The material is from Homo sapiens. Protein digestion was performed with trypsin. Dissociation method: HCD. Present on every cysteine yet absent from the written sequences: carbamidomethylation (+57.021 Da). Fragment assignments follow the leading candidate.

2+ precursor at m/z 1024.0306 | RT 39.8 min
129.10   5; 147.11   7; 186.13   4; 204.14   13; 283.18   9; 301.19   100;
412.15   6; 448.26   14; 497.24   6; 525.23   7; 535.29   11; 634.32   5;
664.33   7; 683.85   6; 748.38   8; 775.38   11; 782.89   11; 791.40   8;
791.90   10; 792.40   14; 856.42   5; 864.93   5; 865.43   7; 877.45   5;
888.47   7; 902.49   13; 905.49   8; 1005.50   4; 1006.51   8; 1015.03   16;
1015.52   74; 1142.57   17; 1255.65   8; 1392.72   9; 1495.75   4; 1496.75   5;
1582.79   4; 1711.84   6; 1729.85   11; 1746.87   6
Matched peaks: 129.10 y1-H2O, 147.11 y1, 186.13 y2-H2O, 204.14 y2, 283.18 y3-H2O, 301.19 y3, 412.15 b5-NH3, 448.26 y4, 525.23 b6-NH3, 535.29 y5, 634.32 b12-NH3^2, 664.33 y6, 683.85 b13-NH3^2, 748.38 b14-NH3^2, 775.38 b8-NH3, 791.40 b15-H2O^2, 791.90 b15-NH3^2, 792.40 b8, 864.93 b16-H2O^2, 865.43 b16-NH3^2, 877.45 y8, 888.47 b9-NH3, 902.49 y17^2, 905.49 b9, 1005.50 y9, 1015.03 precursor-H2O^2, 1015.52 precursor-NH3^2, 1142.57 y10, 1255.65 y11, 1392.72 y12, 1495.75 b14-NH3, 1496.75 b14-NH3 M+1, 1582.79 b15-NH3, 1729.85 b16-NH3, 1746.87 b16
Matches: {"QDAGGILHIHQNVESFPGK": "99%"}
Formula: C90H139N27O28 | Theoretical neutral mass: 2046.0283 Da | Mass error: +9.0 ppm | Intensity explained: 93% | Backbone bonds with an ion: 12 of 18 | Source protein: tRNA wybutosine-synthesizing protein 2 homolog (TRMT12, Q53H54) | Residues: 327-345 | Measured neutral mass: 2046.047 Da